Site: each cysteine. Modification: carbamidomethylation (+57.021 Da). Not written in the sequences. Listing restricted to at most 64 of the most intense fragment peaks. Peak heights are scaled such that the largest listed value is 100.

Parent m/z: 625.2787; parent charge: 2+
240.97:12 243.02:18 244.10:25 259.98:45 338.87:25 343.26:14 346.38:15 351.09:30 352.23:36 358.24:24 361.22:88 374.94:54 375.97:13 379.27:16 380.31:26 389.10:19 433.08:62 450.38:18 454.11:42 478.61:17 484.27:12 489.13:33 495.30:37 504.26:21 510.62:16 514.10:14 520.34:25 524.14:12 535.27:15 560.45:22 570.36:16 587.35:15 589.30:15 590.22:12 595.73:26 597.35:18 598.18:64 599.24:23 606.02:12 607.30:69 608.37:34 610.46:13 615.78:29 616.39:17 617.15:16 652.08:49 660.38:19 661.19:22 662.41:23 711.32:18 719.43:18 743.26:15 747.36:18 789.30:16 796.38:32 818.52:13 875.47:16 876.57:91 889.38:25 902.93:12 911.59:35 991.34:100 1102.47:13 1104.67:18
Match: [Gln->pyro-Glu]-QVQDGSYQGER (99%)
Molecular formula: C51H76N16O21; Calculated mass: 1248.5371 Da; Explained intensity: 26%; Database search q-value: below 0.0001; From protein: dTDP-glucose 4,6-dehydratase 2 (rffG, P27830); Protein's organism: Escherichia coli; Precursor neutral mass: 1248.543 Da; Order not fixed by the main ion series: Q1-V2, G5-S6, G9-R11
Explained peaks:
mz,ion
361.22,y3
489.13,y4
652.08,y5
796.38,y7
911.59,y8
520.34,y9++
454.11,b4
598.18,b6
889.38,b8
743.26,b7-H2O
616.39,precursor-H2O++
599.24,b6 M+1

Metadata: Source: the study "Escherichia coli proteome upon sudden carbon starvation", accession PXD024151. Taxon: Escherichia coli. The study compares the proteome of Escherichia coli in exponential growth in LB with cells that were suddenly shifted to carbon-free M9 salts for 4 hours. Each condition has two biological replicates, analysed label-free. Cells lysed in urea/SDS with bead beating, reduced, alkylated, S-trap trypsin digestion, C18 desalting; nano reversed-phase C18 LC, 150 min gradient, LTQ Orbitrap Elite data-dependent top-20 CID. Sample conditions: material: cells. Protein cleavage by trypsin. Fragmentation: CID; instrument: LTQ Orbitrap Elite. MS2 resolution: low (0.5 m/z tolerance).